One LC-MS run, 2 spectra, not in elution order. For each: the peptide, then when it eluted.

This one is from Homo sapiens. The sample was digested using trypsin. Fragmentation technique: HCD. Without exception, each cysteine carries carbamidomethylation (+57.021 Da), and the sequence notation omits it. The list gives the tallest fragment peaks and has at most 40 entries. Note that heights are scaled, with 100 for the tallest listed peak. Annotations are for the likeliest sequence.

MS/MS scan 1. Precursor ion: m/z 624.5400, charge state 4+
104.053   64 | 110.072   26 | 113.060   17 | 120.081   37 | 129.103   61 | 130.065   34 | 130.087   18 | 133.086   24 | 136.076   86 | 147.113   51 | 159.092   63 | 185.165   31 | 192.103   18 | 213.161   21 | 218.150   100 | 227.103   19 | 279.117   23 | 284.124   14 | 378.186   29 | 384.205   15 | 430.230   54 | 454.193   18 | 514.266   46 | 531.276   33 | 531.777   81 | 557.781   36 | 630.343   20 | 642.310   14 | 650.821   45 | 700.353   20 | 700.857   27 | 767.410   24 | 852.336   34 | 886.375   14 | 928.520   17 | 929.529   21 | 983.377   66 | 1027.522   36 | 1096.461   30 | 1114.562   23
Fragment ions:
104.053: Imm-M
110.072: Imm-H
129.103: y1-H2O
130.087: y1-NH3
136.076: Imm-Y
147.113: y1
159.092: Imm-W
185.165: internal LV-CO
213.161: internal LV
218.150: y2
284.124: internal PDA
384.205: y7++
430.230: y4
514.266: y9++
557.781: y10++
630.343: y6
642.310: y11-NH3++
650.821: y11++
700.353: y12++
700.857: y12++ 13C
767.410: y7
852.336: b8
983.377: b9
1027.522: y9
1096.461: b10
1114.562: y10
ID: YTDKDN(deam)GGMLVWSPYHSIPDAK [90%]
tR = 120.6 min

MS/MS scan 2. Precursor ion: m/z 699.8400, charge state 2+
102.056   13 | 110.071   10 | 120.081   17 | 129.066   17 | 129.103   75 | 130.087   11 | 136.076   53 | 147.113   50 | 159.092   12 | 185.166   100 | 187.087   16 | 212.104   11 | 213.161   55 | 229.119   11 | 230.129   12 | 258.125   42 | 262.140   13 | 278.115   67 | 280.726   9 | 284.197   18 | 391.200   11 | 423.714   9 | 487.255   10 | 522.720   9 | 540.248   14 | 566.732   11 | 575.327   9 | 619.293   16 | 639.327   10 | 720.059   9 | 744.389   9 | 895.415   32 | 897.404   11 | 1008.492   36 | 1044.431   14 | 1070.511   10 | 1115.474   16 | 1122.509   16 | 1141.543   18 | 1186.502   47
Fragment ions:
102.056: Imm-E
120.081: Imm-F
129.103: y1-H2O
130.087: y1-NH3
147.113: y1
185.166: a2
213.161: b2
229.119: internal EV
262.140: y2
284.197: b3
522.720: y8++
540.248: y4
897.404: y7
1044.431: y8
1115.474: y9
1122.509: y10-CH4SO
1186.502: y10
ID: LVAAM(ox)EEVFMDK [99%]
tR = 92.1 min